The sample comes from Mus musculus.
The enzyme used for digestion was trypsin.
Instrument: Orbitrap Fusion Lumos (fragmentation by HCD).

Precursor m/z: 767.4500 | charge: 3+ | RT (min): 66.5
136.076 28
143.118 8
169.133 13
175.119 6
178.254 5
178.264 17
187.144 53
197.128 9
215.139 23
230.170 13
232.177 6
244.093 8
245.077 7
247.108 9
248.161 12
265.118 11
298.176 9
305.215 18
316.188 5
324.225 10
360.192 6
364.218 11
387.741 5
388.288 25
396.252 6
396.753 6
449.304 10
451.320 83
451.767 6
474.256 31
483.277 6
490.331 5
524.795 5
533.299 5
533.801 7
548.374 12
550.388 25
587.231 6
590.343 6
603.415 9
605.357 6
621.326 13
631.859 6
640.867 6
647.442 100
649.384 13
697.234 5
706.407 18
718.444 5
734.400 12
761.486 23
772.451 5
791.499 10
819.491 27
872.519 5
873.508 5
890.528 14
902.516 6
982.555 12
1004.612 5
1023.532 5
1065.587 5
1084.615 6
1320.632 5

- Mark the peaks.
  451.320 y1 | 550.388 y2 | 647.442 y3 | 324.225 y3²⁺ | 761.486 y4 | 890.528 y5 | 649.384 b3 | 706.407 b4 | 819.491 b5 | 982.555 b6 | 872.519 y5-H2O | 873.508 y5-NH3 | 316.188 b3-H2O²⁺ | 1065.587 b7-H2O | 533.299 b7-H2O²⁺ | 791.499 a5 | 169.133 int(PV-CO) | 187.144 int(TL-CO) | 197.128 int(PV) | 215.139 int(TL) | 244.093 int(EN) | 247.108 int(YT-H2O) | 265.118 int(YT) | 490.331 int(K(tmtpro)G) | 603.415 int(K(tmtpro)GI) | 605.357 int(DK(tmtpro)G) | 718.444 int(DK(tmtpro)GI) | 136.076 Y immonium | 305.215 whole tag

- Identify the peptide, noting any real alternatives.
  TDK(tmtpro)GIYTLTLENPVK(tmtpro)
ID confidence: 99%

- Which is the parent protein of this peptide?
  Titin (Ttn, A2ASS6), residues 15249 to 15263.